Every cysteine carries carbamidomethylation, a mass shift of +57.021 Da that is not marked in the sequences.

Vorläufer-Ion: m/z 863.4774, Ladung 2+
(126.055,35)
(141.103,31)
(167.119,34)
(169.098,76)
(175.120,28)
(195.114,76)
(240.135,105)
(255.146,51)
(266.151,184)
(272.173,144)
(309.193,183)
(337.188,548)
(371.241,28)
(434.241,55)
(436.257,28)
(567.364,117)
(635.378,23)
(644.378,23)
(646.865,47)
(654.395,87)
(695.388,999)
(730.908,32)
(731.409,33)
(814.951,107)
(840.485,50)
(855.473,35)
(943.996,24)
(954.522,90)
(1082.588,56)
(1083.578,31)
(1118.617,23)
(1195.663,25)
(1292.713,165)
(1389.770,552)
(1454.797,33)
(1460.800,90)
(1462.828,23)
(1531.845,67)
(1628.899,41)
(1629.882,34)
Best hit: PPAAPPLQNWSPVVPR, 99%
Mods: none; Elemental formula: C81H124N22O20; Theoretical neutral mass: 1724.9362 Da; Share of listed intensity explained: 94%; Cleavages seen: 13 of 15; Taxon: Homo sapiens; Precursor neutral mass: 1724.940 Da; Order not fixed by the main ion series: N9-W10, P12-V13
Interpreted peaks:
* 141.103 = PA-CO internal
* 167.119 = a2
* 169.098 = PA internal
* 175.120 = y1
* 195.114 = b2
* 240.135 = PAA internal
* 255.146 = y2-NH3
* 266.151 = b3
* 272.173 = y2
* 309.193 = a4
* 337.188 = b4
* 371.241 = y3
* 434.241 = b5
* 436.257 = PPLQ internal
* 567.364 = y5
* 644.378 = b7
* 646.865 = y11^2
* 654.395 = y6
* 695.388 = y12^2
* 730.908 = y13^2
* 731.409 = y13^2 13C
* 814.951 = y15^2
* 954.522 = y8
* 1082.588 = y9
* 1195.663 = y10
* 1292.713 = y11
* 1389.770 = y12
* 1454.797 = b14
* 1460.800 = y13
* 1531.845 = y14
* 1628.899 = y15

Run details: The material is from Homo sapiens. Digested with trypsin. The experiment used HCD for fragmentation.